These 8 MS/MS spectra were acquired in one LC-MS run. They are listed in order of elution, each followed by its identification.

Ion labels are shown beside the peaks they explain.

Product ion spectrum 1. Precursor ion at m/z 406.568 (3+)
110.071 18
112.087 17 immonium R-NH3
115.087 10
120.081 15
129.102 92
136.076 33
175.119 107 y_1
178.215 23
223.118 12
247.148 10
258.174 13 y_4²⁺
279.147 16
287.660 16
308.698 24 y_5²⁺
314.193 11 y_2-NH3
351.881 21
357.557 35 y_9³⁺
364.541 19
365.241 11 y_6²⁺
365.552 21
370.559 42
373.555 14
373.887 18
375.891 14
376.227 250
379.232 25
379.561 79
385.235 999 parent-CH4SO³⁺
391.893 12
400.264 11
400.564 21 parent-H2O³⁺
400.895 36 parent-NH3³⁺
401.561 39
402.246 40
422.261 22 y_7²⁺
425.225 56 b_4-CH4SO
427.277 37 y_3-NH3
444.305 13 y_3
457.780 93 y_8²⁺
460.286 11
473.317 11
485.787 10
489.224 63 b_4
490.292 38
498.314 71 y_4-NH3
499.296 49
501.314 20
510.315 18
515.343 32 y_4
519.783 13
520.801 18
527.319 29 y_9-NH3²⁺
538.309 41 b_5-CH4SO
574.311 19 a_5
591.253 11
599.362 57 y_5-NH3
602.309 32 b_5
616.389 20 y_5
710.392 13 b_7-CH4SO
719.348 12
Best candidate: M(ox)RANITAIRR
Chance of being right: 99%
Modified residues: oxidation on M1
Formula: C49H92N20O14S
Explained intensity: 64%
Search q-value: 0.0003
Protein's organism: Homo sapiens

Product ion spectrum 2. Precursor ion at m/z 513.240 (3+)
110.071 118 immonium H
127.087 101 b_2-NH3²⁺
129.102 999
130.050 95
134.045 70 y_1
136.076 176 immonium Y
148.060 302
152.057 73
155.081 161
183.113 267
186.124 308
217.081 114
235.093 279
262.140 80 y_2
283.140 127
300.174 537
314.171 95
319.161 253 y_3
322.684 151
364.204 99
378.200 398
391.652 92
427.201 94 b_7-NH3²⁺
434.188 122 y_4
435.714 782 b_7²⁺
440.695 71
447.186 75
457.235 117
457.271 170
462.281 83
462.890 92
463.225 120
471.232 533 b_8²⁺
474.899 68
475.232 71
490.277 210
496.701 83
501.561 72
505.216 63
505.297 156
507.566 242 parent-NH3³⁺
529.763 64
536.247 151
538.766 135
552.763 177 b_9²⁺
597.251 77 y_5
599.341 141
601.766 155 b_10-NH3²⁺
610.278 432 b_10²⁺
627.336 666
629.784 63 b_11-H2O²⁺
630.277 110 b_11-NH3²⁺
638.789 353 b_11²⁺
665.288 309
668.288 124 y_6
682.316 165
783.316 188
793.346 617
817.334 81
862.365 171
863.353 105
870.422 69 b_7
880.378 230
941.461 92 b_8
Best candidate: LRGHDQYAYDGKD
Chance of being right: 99%
Modified residues: none
Formula: C66H96N20O23
Explained intensity: 33%
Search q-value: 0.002
Protein's organism: Homo sapiens

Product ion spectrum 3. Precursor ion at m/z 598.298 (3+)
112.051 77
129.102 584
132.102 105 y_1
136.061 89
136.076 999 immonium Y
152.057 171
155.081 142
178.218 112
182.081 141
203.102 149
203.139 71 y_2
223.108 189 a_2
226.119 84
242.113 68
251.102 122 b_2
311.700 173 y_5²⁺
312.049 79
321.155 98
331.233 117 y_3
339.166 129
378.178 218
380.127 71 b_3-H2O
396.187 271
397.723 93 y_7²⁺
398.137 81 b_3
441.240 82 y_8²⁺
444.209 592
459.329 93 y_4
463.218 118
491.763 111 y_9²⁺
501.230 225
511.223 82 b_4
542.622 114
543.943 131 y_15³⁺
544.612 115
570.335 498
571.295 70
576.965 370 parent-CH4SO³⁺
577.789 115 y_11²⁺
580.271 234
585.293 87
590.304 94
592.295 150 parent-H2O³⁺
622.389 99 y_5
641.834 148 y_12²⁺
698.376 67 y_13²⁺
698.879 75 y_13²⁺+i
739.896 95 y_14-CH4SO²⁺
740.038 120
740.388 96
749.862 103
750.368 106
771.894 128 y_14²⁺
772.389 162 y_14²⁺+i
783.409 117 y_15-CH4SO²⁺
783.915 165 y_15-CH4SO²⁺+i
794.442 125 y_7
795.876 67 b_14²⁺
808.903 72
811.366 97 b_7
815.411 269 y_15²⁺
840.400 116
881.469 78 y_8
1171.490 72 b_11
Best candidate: YSM(ox)IKGDTSGDYKKAL
Chance of being right: 99%
Modified residues: oxidation on M3
Formula: C78H125N19O27S
Explained intensity: 49%
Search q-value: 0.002
Protein's organism: Homo sapiens

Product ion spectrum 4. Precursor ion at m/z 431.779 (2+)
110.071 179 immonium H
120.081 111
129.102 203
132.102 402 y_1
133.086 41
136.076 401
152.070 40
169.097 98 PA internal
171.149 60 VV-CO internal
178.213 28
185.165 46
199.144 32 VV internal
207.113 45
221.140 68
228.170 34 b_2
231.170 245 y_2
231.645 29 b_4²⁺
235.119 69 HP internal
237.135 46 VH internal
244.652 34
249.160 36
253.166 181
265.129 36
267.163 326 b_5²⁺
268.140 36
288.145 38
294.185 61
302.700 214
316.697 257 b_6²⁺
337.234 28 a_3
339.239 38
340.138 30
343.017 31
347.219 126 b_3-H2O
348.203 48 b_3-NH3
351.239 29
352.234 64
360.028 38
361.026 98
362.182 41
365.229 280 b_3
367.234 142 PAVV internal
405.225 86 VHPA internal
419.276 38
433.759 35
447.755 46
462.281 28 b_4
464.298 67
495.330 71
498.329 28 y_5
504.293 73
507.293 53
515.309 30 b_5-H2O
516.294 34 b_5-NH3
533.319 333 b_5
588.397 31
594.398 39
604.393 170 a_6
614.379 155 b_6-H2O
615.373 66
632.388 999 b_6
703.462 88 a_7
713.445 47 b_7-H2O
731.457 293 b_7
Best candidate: KVHPAVVI
Chance of being right: 99%
Modified residues: none
Formula: C41H71N11O9
Explained intensity: 65%
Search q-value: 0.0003
Protein's organism: Homo sapiens

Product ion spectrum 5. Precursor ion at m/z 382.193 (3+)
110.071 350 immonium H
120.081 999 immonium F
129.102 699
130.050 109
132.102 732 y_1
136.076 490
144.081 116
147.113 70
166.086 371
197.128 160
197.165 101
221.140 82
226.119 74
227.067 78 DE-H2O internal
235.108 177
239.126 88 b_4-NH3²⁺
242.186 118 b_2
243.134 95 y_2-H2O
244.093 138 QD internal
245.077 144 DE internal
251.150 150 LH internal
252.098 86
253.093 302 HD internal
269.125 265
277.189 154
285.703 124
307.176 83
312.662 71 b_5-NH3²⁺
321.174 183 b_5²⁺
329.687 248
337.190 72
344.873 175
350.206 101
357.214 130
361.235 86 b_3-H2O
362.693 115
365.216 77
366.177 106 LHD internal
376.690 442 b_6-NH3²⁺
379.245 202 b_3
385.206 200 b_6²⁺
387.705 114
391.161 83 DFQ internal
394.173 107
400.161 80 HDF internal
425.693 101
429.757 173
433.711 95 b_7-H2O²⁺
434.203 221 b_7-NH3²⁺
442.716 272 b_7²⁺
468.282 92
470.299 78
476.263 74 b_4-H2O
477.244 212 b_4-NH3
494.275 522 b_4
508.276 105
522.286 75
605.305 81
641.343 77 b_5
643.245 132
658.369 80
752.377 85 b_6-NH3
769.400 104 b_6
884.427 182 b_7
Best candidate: KLHDFQDEI
Chance of being right: 99%
Modified residues: none
Formula: C51H77N13O17
Explained intensity: 55%
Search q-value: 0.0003
Protein's organism: Homo sapiens

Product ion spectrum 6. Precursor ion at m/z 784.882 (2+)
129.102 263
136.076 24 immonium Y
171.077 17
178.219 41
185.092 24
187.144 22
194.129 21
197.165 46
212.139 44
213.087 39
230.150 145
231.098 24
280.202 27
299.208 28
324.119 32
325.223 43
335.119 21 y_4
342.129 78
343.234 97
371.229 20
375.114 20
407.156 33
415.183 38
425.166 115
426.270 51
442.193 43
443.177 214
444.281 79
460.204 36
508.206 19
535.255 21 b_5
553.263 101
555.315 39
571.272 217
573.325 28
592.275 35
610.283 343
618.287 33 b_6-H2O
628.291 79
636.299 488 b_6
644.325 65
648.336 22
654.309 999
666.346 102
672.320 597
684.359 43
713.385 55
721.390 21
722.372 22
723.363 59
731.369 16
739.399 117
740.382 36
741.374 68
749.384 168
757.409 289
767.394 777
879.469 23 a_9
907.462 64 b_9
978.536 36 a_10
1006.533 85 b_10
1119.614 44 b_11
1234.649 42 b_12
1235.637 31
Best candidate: YASGRTTGIVLDSGDG
Chance of being right: 90%
Modified residues: none
Formula: C65H105N19O26
Explained intensity: 13%
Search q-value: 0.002

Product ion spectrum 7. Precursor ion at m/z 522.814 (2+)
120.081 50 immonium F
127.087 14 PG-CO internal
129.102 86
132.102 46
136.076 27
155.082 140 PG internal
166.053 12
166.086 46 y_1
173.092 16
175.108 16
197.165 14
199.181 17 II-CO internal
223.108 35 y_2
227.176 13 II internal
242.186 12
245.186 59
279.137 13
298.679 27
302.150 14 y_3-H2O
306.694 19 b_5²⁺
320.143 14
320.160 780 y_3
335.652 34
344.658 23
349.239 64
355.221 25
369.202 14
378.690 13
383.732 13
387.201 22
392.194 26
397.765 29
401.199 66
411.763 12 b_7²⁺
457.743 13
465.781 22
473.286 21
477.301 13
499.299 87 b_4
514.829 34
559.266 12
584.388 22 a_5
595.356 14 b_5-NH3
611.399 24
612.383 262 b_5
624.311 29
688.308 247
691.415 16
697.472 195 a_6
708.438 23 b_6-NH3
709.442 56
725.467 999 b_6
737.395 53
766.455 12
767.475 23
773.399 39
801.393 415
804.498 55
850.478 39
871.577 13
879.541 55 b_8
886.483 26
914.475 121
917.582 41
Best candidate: KRVDIIPGF
Chance of being right: 99%
Modified residues: none
Formula: C49H81N13O12
Explained intensity: 58%
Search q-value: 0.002
Protein's organism: Homo sapiens
Probable second peptide in the scan: RM(ox)GPTELLI (2+, m/z 523.29): y_1 132.102, y_2 245.186, b_5 559.266, b_6 688.308, b_7 801.393, b_8 914.475

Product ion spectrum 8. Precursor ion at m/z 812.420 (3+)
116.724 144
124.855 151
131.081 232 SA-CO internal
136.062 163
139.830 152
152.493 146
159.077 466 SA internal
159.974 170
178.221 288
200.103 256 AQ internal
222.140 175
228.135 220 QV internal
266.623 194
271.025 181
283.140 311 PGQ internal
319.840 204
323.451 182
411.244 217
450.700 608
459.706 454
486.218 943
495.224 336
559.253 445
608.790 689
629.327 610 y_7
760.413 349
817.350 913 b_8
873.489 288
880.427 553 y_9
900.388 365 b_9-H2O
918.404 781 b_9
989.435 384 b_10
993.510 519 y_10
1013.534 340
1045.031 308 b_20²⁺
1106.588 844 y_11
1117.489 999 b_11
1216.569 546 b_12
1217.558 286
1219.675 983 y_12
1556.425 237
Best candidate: PPM(ox)EAAGFTAQVIILNHPGQISAG
Chance of being right: 90%
Modified residues: oxidation on M3
Formula: C108H171N29O33S
Explained intensity: 56%
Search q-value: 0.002

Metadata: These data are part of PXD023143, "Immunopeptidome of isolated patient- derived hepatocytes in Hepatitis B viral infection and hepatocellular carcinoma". The specimen is from Homo sapiens. These peptides were analyzed without prior protease digestion. Instrument = Orbitrap Fusion Lumos; fragmentation = HCD.